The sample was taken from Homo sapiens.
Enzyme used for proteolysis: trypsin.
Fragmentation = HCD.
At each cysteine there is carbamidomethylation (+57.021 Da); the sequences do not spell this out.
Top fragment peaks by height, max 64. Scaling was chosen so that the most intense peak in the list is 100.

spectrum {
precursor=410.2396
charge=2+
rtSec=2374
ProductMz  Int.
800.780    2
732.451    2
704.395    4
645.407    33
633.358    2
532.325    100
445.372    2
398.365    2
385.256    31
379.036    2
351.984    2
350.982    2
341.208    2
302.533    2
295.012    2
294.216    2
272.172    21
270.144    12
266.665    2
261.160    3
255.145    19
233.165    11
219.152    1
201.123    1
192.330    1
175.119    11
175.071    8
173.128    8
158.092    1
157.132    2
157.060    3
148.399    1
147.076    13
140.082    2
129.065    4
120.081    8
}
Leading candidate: SSLFLPR - more likely than not, 65% / SSIFLPR - less likely, 30%
The I/L forms fit the peaks equally well.
Neutral mass: 818.465 Da
Fragment ions under the best match: imm F 120.081; a2 147.076; b2-H2O 157.060; y1-NH3 158.092; int. SL-CO 173.128; b2 175.071; y1 175.119; int. SL 201.123; int. LF-CO 233.165; y2-NH3 255.145; int. LF 261.160; y4++ 266.665; b3-H2O 270.144; y2 272.172; y3 385.256; y4 532.325; y5 645.407